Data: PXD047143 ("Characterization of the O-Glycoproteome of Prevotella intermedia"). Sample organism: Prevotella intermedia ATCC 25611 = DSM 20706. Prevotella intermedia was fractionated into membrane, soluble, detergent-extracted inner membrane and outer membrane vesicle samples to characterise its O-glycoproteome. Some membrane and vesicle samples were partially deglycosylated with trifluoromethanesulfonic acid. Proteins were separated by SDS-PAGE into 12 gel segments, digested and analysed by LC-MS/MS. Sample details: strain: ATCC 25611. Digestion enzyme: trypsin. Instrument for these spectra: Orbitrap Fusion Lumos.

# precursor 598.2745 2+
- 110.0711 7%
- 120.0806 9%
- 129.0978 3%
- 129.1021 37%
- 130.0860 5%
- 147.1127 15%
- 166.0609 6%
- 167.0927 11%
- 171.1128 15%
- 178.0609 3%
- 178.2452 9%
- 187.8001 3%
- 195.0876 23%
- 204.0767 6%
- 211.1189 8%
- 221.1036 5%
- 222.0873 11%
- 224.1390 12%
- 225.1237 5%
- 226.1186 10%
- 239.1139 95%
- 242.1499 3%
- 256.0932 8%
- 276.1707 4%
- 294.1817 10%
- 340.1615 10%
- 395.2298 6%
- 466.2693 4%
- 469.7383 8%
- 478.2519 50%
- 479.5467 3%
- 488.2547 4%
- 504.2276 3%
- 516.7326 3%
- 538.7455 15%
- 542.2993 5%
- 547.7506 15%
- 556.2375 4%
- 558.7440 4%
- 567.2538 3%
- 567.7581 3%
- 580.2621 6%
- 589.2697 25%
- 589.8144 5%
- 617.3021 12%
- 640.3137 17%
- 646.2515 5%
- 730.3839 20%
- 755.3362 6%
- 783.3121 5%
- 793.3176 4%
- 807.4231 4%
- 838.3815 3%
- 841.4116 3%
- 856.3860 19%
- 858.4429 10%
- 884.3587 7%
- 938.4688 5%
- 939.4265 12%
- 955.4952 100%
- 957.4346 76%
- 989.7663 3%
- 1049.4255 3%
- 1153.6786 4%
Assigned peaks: 147.1127 is y1 | 294.1817 is y2 | 395.2298 is y3 | 466.2693 is y4 | 640.3137 is y5 | 755.3362 is y6 | 856.3860 is y7 | 957.4346 is y8 | 547.7506 is y9^2 | 239.1139 is b2 | 340.1615 is b3 | 556.2375 is b5 | 1049.4255 is b9 | 129.1021 is y1-H2O | 130.0860 is y1-NH3 | 276.1707 is y2-H2O | 838.3815 is y7-H2O | 939.4265 is y8-H2O | 538.7455 is y9-H2O^2 | 221.1036 is b2-H2O | 783.3121 is b7-H2O | 884.3587 is b8-H2O | 211.1189 is a2 | 589.2697 is prec-H2O^2 | 110.0711 is imm(H) | 120.0806 is imm(F)
Peptide call: THTTDC[Propionamide]ATFK (90%)
Calculated monoisotopic mass: 1194.5339 Da | Precursor error: +0.4 ppm | Explained intensity: 52% | Bonds covered: 9 of 9 | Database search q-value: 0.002